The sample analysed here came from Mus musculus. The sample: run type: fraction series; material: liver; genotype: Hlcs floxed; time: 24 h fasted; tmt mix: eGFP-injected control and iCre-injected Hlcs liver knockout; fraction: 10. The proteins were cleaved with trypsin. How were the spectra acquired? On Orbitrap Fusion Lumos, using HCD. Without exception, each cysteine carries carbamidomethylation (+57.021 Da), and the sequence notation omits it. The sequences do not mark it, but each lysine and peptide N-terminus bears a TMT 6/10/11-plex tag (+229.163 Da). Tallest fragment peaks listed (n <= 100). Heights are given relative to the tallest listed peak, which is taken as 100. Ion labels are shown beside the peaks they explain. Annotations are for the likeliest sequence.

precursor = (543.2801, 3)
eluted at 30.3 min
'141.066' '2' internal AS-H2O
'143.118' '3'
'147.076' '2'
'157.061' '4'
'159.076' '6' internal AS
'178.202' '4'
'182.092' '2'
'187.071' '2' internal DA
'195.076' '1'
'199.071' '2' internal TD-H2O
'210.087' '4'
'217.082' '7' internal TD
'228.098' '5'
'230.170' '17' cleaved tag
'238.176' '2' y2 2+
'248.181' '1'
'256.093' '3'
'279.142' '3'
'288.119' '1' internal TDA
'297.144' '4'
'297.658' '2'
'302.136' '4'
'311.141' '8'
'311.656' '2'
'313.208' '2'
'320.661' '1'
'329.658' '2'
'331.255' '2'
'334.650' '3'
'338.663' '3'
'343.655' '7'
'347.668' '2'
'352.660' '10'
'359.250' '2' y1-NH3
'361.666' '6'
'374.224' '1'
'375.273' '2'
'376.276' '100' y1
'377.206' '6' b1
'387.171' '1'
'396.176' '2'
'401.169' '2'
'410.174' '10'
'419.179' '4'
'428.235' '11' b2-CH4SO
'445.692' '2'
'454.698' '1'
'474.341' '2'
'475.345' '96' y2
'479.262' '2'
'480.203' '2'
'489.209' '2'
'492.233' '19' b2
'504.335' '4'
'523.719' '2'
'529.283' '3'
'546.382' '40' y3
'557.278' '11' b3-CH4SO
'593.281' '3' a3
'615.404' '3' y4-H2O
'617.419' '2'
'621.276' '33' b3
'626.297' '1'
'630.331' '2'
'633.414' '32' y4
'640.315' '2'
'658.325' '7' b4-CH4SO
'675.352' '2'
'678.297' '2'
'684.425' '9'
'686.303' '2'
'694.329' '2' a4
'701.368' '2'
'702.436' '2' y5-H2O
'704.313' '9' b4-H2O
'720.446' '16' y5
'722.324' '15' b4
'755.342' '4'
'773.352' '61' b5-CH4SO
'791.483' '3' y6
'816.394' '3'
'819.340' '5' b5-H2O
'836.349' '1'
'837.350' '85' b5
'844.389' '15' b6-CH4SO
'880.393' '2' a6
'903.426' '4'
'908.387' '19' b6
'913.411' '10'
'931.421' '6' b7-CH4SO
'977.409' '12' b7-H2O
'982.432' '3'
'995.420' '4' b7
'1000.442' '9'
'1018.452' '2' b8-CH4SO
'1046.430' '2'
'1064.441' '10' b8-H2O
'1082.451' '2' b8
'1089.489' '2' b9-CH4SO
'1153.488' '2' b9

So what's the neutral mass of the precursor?
Neutral mass = 3 × (m/z − 1.00728) = 1626.818 Da.

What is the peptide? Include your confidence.
M[Oxidation]DETDASSAVK, 99%

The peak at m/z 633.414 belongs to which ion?
The ion y4 gives the peak at m/z 633.414; it corresponds to the last 4 residues (SAVK), charge 1+.

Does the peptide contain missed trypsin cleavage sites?
Count: 0.

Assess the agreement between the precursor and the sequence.
Expected m/z 543.2798; deviation +0.5 ppm.